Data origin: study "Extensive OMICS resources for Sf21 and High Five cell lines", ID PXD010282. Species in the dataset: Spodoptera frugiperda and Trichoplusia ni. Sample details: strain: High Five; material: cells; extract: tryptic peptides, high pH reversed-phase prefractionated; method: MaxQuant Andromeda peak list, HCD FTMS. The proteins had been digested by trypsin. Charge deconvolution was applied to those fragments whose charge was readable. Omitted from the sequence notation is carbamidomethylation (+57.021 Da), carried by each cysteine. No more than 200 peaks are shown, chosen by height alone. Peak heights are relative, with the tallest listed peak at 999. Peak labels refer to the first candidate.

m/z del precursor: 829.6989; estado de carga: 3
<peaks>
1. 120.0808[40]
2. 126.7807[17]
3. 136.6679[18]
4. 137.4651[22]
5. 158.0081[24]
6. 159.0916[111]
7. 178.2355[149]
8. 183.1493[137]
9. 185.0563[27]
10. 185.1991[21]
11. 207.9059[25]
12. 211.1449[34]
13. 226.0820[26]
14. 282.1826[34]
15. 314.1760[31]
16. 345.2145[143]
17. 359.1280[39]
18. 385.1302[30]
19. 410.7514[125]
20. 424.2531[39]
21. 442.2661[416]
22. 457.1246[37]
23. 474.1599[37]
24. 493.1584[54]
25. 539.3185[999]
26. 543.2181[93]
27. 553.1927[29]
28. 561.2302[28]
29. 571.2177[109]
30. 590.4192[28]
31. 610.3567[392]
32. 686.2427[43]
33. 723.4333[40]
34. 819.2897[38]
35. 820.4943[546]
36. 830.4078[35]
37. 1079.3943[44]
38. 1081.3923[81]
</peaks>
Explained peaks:
120.0808 → F immonium
159.0916 → W immonium
183.1493 → internal PI-CO
211.1449 → internal PI
282.1826 → internal PIA
345.2145 → y3
410.7514 → y8²⁺
424.2531 → y4-H2O
442.2661 → y4
474.1599 → internal DGWD
493.1584 → internal DDFD
539.3185 → y5
571.2177 → b5-H2O
610.3567 → y6
686.2427 → b6-H2O
723.4333 → y7
819.2897 → b7
820.4943 → y8
Best candidate: ETDGWDDFDIDDNEPIAPPPTK
How sure: high
Chemical formula: C109H155N25O42; Theoretical neutral mass: 2486.0761 Da; Error: -0.5 ppm; Matched intensity: 81%; Protein match: Protein FAM114A2 (LOC113506397, A0A7E5WXM5); Position in protein: 60-81; Order not fixed by the main ion series: E1-D7, F8-E14, P20-K22